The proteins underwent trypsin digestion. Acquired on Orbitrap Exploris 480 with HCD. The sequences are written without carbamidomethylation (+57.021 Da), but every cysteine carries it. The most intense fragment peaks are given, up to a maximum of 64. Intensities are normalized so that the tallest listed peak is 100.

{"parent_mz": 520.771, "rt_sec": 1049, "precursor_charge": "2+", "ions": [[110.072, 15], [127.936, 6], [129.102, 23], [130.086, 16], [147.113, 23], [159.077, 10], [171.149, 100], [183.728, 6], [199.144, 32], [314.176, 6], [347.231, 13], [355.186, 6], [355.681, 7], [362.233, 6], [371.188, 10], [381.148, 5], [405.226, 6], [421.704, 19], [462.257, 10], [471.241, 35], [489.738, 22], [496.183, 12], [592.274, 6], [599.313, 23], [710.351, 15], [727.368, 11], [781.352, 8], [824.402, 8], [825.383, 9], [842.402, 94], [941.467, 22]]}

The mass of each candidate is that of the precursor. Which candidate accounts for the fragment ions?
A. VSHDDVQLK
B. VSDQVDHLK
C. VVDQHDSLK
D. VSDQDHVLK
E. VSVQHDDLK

C; VVDQHDSLK. Matched fragment ions of the b and y series: 4 for A, 4 for B, 12 for C, 4 for D and 4 for E.

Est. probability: 99%
Annotated peaks: immonium H at 110.072 | y1-H2O at 129.102 | y1-NH3 at 130.086 | y1 at 147.113 | a2 at 171.149 | b2 at 199.144 | b3 at 314.176 | y3 at 347.231 | y6-H2O 2+ at 355.186 | y6-NH3 2+ at 355.681 | y7 2+ at 421.704 | y4 at 462.257 | y8 2+ at 471.241 | y5 at 599.313 | y6-NH3 at 710.351 | y6 at 727.368 | b7 at 781.352 | y7-H2O at 824.402 | y7-NH3 at 825.383 | y7 at 842.402 | y8 at 941.467